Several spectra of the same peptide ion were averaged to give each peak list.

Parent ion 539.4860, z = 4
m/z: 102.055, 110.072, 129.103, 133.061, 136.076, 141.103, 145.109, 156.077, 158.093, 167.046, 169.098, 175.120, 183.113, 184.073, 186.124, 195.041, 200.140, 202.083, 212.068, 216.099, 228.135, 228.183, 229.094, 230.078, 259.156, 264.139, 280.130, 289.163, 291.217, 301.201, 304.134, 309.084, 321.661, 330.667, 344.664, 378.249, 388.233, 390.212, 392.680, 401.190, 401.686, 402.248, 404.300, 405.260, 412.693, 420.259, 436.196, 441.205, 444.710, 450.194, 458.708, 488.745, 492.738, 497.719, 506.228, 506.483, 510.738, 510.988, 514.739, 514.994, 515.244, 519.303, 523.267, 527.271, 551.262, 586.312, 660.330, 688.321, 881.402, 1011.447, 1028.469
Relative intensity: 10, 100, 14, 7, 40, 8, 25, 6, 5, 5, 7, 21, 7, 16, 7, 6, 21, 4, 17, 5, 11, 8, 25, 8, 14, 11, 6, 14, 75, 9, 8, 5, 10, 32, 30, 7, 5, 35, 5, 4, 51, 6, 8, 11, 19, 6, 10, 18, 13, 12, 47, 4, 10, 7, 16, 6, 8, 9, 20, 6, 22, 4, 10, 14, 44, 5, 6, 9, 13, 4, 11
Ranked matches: {"[+144.1021]-YNEHNNIFGS[+79.9663]NNHTNR": 0.99}
Molecular formula: C84[13C]3H128N30[15N]O32P | Theoretical neutral mass: 2153.9150 Da | Share of listed intensity explained: 61%
Interpreted peaks:
* 102.055 = immonium E
* 110.072 = immonium H
* 136.076 = immonium Y
* 145.109 = intact tag
* 158.093 = y1-NH3
* 175.120 = y1
* 200.140 = internal NI-CO
* 216.099 = internal TN
* 228.135 = internal NI
* 229.094 = internal NN
* 264.139 = y4²⁺
* 289.163 = y2
* 344.664 = b4²⁺
* 390.212 = y3
* 392.680 = b5-H2O²⁺
* 401.686 = b5²⁺
* 412.693 = y7-H3PO4²⁺
* 441.205 = y8-H3PO4²⁺
* 450.194 = b6-NH3²⁺
* 458.708 = b6²⁺
* 514.739 = y9-H3PO4²⁺
* 514.994 = precursor-H3PO4⁴⁺
* 515.244 = y9-H3PO4²⁺ M+1
* 523.267 = a3
* 527.271 = y4
* 551.262 = b3
* 660.330 = a4
* 688.321 = b4
* 881.402 = y8-H3PO4
* 1028.469 = y9-H3PO4

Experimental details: Biological source: Plasmodium falciparum. Spectra were acquired by HCD fragmentation.